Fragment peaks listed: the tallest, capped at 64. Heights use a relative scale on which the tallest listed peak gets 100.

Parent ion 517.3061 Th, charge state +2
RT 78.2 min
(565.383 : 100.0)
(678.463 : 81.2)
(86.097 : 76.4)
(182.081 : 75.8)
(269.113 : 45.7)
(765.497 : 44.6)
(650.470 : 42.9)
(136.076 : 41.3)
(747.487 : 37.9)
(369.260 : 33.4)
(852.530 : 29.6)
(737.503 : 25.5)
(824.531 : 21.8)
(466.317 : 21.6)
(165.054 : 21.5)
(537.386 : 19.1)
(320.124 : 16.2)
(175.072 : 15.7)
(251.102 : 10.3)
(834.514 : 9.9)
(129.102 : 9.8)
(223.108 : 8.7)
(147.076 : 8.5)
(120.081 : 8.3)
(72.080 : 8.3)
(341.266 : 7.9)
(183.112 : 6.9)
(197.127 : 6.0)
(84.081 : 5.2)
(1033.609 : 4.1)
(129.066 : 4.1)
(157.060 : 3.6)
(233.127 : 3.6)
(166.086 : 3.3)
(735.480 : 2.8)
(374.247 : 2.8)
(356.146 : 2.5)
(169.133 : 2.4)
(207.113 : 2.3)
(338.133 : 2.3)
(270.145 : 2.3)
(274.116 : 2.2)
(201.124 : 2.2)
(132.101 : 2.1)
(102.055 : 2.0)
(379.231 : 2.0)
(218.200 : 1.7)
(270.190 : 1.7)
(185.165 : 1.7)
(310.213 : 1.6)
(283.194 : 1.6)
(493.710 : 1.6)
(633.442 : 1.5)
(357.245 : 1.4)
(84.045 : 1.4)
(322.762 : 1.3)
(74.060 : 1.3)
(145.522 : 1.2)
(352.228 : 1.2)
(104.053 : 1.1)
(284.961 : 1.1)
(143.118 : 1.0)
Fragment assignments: b5 (565.383), b6 (678.463), Imm-L/I (86.097), y1 (182.081), y2 (269.113), b7 (765.497), a6 (650.470), Imm-Y (136.076), b7-H2O (747.487), b3 (369.260), b8 (852.530), a7 (737.503), a8 (824.531), b4 (466.317), a5 (537.386), internal SS (175.072), y2-H2O (251.102), b8-H2O (834.514), internal SS-CO (147.076), Imm-V (72.080), a3 (341.266), internal LS-H2O (183.112), internal VP (197.127), p (1033.609), internal SS-H2O (157.060), b7-H2O++ (374.247), y3 (356.146), internal VP-CO (169.133), y3-H2O (338.133), internal LS (201.124), b2 (270.190), internal LVP (310.213), b5++ (283.194)
ID: RLVPVLSSY
Probability: 99%
Mods: none
Monoisotopic mass: 1032.5968 Da
Precursor mass error: +0.8 ppm
Intensity explained: 87%
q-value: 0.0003
Taxon: Homo sapiens
Precursor neutral mass: 1032.598 Da
Order not fixed by the main ion series: R1-L2

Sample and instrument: Sample from Homo sapiens. Recorded for this sample: extract: MHC class I immunoprecipitated peptides. There was no protease digestion in this experiment. MS used: orbitrap.